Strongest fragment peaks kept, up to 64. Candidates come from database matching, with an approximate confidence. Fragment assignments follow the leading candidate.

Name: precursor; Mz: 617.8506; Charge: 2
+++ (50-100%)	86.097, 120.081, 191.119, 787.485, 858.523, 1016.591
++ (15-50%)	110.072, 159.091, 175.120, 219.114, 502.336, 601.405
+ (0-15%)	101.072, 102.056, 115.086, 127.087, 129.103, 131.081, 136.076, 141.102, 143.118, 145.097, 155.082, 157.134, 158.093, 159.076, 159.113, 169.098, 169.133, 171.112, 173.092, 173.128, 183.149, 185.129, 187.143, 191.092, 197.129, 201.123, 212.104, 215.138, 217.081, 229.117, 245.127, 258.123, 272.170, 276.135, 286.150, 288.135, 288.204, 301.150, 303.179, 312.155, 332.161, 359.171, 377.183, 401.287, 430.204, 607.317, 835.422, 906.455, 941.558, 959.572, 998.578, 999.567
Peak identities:
120.081,imm. F
86.097,imm. L/I
1016.591,y9
787.485,y6
191.119,a2
858.523,y7
601.405,y5
175.120,y1
502.336,y4
219.114,b2
159.091,imm. W
359.171,b4-H2O
959.572,y8
276.135,b3
288.204,y2
998.578,y9-H2O
197.129,internal TL-H2O
155.082,internal TA-H2O
158.093,y1-NH3
401.287,y3
159.076,internal GT
201.123,internal VT
215.138,internal TL
187.143,internal TL-CO
131.081,internal GT-CO
258.123,b3-H2O
999.567,y9-NH3
145.097,internal TA-CO
377.183,b4
173.092,internal TA
941.558,y8-H2O
173.128,internal VT-CO
Top candidate: AFGTAWVTLLR
Confidence: 0.99
Runners-up: n/a
Mods: none
Chemical formula: C59H91N15O14
Share of listed intensity explained: 78%
Backbone bonds with an ion: 9 of 10
Protein: Glutamine ABC transporter permease protein GlnM (glnM2, A0ABY3YXV8)
Location: 49-59
Neutral mass: 1233.687 Da
Order taken from the database: A1-F2

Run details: Source organism: Streptomyces rimosus subsp. rimosus. Recorded for this sample: material: cells. The digest was prepared with trypsin. Instrument used: Q Exactive HF. These are deconvoluted peaks, so an ion of higher charge, the precursor included, can appear at its 1+ m/z.